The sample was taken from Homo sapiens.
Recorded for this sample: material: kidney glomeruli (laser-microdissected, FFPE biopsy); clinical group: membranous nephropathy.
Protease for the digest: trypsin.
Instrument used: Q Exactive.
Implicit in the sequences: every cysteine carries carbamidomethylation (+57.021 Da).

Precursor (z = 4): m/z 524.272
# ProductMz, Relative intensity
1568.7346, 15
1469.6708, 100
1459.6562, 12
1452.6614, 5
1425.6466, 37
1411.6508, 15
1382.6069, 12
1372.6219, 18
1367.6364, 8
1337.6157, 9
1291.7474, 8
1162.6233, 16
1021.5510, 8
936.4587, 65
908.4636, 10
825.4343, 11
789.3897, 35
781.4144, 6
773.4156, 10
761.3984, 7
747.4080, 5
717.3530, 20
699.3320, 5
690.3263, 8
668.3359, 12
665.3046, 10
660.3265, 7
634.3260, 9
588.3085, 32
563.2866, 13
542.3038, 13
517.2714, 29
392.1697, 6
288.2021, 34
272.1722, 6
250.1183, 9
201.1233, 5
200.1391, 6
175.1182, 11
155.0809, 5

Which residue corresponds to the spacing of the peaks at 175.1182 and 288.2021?
The spacing comes out at 113.0839. That corresponds to leucine or isoleucine (L/I), residue mass 113.0841.

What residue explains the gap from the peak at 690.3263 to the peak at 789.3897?
The residue matching the gap of 99.0634 is valine (V), residue mass 99.0684.

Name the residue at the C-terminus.
It is arginine (R).

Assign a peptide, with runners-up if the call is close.
HRHMGAVFLLSQEAGGDLR
Match confidence: very strong, 99%

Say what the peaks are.
175.12 -> y_1 | 288.20 -> y_2 | 517.27 -> y_5 | 588.31 -> y_6 | 690.33 -> b_6 | 717.35 -> y_7 | 761.40 -> a_7 | 789.39 -> b_7 | 908.46 -> a_8 | 936.46 -> b_8 | 1162.62 -> b_10

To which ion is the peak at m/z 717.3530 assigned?
The peak at m/z 717.3530 comes from y_7, that is, the last 7 residues (EAGGDLR), charge 1+.